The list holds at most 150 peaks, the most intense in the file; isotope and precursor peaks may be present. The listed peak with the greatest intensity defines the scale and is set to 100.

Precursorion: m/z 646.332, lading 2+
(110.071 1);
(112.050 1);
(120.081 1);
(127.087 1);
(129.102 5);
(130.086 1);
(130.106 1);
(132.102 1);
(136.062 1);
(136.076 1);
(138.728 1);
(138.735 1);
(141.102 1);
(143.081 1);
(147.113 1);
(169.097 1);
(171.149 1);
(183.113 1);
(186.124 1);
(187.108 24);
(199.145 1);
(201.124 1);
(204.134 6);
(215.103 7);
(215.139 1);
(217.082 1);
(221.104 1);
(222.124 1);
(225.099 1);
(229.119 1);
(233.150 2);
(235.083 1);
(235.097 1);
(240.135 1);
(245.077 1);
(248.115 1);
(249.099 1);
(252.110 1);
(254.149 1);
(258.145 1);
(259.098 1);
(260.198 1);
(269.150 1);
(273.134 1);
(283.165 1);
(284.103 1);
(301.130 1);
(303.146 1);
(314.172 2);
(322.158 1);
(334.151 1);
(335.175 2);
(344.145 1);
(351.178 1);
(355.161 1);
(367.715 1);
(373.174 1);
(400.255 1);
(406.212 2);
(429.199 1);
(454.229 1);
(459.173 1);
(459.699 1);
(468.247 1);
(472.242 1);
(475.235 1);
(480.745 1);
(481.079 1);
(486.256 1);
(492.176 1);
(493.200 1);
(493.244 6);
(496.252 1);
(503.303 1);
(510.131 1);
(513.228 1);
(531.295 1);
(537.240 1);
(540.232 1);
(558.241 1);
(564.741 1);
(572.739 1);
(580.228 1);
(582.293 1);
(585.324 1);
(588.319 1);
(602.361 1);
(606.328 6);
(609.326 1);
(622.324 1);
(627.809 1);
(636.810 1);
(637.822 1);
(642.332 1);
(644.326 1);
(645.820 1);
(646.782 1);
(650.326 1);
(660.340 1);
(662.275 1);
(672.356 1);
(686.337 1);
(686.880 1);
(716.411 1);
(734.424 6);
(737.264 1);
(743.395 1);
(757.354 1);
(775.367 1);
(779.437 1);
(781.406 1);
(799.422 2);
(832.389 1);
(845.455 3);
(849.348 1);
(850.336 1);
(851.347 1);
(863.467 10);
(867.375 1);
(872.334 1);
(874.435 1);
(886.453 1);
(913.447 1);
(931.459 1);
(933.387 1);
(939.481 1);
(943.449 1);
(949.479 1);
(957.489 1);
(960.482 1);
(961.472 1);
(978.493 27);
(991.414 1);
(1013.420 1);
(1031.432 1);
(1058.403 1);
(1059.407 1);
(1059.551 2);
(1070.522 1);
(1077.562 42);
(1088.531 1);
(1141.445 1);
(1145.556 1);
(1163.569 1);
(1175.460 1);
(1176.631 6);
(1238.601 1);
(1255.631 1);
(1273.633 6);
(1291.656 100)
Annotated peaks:
147.11  y1 +K
204.13  y2 +G
335.18  y3 +M
406.21  y4 +A
493.24  y5 +S
606.33  y6 +I
734.42  y7 +K
367.72  y7^2
863.47  y8 +E
978.49  y9 +D
1077.56  y10 +V
1176.63  y11 +V
215.10  b2 +DV
314.17  b3 +V
429.20  b4 +D
558.24  b5 +E
686.34  b6 +K
799.42  b7 +I
886.45  b8 +S
957.49  b9 +A
1088.53  b10 +M
1145.56  b11 +G
129.10  y1-H2O
130.09  y1-NH3
186.12  y2-H2O
475.24  y5-H2O
588.32  y6-H2O
716.41  y7-H2O
845.46  y8-H2O
960.48  y9-H2O
961.47  y9-NH3
480.75  y9-H2O^2
1059.55  y10-H2O
540.23  b5-H2O
781.41  b7-H2O
939.48  b9-H2O
1070.52  b10-H2O
187.11  a2
637.82  precursor-NH3^2
1291.66  precursor
171.15  int(VV-CO)
183.11  int(IS-H2O)
199.15  int(VV)
201.12  int(IS)
217.08  int(DE-CO)
240.14  int(EK-H2O)
245.08  int(DE)
258.15  int(EK)
344.15  int(VDE)
355.16  int(DEK-H2O)
373.17  int(DEK)
400.26  int(KISA)
472.24  int(VDEK)
486.26  int(DEKI)
130.11  y1-H2O 13C
Suggested sequence: DVVDEKISAMGK, confident
Molecular formula: C54H94N14O20S; Calculated monoisotopic mass: 1290.6490 Da; Bonds covered: 11 of 11; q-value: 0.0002; Protein: Trafficking protein particle complex subunit 2-like protein (TRAPPC2L, Q9UL33); Species: Homo sapiens; Measured neutral mass: 1290.649 Da; Order not shown by the fragments: none

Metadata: The sample analysed here came from Homo sapiens. Experimental condition: material: primary tumor tissue (colon); clinical group: colorectal adenocarcinoma; extract: HLA class I peptides (W6/32 immunoprecipitation). No digest: the peptides were measured without adding a protease. For these measurements the instrument was Orbitrap Ascend.